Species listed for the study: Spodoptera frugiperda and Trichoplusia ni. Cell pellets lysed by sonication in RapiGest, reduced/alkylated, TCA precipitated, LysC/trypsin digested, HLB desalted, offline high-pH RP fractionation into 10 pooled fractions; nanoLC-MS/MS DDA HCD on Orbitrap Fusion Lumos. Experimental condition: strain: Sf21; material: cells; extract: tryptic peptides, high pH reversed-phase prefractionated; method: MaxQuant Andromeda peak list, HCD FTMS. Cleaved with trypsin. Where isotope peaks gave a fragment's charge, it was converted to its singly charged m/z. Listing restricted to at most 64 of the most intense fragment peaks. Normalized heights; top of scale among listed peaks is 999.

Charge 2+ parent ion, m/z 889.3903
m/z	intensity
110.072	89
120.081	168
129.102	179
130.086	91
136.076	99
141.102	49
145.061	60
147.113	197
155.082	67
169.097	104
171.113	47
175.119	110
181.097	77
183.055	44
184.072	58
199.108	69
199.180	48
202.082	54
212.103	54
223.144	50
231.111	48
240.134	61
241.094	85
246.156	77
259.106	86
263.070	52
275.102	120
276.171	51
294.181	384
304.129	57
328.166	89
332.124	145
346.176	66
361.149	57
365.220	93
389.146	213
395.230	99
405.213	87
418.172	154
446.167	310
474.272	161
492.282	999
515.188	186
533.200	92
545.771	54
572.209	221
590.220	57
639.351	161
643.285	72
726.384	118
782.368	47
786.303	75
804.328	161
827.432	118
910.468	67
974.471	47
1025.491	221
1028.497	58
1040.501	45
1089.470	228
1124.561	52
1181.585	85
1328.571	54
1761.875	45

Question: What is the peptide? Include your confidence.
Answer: (pyro)-QYGGGSGVDM(ox)TSFPTFK 99%

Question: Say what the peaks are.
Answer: immonium F at 120.081, y1-H2O at 129.102, y1-NH3 at 130.086, immonium Y at 136.076, GS internal at 145.061, y1 at 147.113, PT-CO internal at 171.113, PT-H2O internal at 181.097, GGS-H2O internal at 184.072, PT internal at 199.108, GGS internal at 202.082, GGGS internal at 259.106, DM(ox) internal at 263.070, b2 at 275.102, y2-H2O at 276.171, y2 at 294.181, a3 at 304.129, FPT-H2O internal at 328.166, b3 at 332.124, FPT internal at 346.176, a4 at 361.149, b4 at 389.146, y3 at 395.230, a5 at 418.172, b5 at 446.167, y4-H2O at 474.272, y4 at 492.282, b6-H2O at 515.188, b6 at 533.200, b7-H2O at 572.209, b7 at 590.220, y5 at 639.351, y6 at 726.384, b9-H2O at 786.303, y7 at 827.432, y8-CH4SO at 910.468, y8 at 974.471, y9-CH4SO at 1025.491, y10-CH4SO at 1124.561, y11-CH4SO at 1181.585

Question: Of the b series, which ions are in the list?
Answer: b2, b3, b4, b5, b6 and b7.

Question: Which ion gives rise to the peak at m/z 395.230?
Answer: It is y3 at m/z 395.230: the last 3 residues (TFK), charge 1+.